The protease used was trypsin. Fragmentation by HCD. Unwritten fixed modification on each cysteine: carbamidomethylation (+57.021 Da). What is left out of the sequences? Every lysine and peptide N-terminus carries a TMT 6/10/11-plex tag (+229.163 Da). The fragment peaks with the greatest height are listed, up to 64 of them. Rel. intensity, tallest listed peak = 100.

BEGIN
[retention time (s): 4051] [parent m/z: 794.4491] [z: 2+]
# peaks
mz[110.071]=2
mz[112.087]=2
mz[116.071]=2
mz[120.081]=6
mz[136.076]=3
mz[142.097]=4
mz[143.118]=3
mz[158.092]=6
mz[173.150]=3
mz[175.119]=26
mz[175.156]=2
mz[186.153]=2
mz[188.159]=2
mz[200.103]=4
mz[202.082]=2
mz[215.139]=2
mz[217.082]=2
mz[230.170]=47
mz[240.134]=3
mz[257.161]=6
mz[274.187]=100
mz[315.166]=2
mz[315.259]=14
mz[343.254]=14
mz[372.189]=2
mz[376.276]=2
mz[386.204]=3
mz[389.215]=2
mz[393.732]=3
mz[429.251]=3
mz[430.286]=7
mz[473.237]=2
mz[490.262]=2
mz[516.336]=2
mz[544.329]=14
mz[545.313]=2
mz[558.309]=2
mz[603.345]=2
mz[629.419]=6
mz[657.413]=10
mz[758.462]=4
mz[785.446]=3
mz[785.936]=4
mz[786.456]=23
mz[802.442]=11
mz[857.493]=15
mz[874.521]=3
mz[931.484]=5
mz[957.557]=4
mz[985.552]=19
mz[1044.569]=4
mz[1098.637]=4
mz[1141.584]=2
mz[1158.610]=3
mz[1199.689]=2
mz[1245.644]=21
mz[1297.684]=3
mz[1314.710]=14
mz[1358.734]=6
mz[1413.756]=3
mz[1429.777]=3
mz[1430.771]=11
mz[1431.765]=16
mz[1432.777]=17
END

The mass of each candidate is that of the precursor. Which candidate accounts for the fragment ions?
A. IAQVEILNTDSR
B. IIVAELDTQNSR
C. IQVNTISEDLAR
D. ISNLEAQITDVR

Selected: D, ISNLEAQITDVR.

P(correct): 0.99
Marked peaks: imm R-NH3 (112.09), y1-NH3 (158.09), y1 (175.12), int. AQ (200.10), int. SN (202.08), int. IT (215.14), int. TD (217.08), tag ion (230.17), y2-NH3 (257.16), y2 (274.19), int. SNL (315.17), a1 (315.26), b1 (343.25), y3-NH3 (372.19), y3 (389.22), b2 (430.29), y4-NH3 (473.24), y4 (490.26), a3 (516.34), b3 (544.33), y5 (603.35), a4 (629.42), b4 (657.41), a5 (758.46), prec-H2O^2 (785.45), prec-NH3^2 (785.94), b5 (786.46), y7 (802.44), b6 (857.49), y8 (931.48), a7 (957.56), b7 (985.55), y9 (1044.57), b8 (1098.64), y10-NH3 (1141.58), y10 (1158.61), b9 (1199.69), y11 (1245.64), b10-NH3 (1297.68), b10 (1314.71)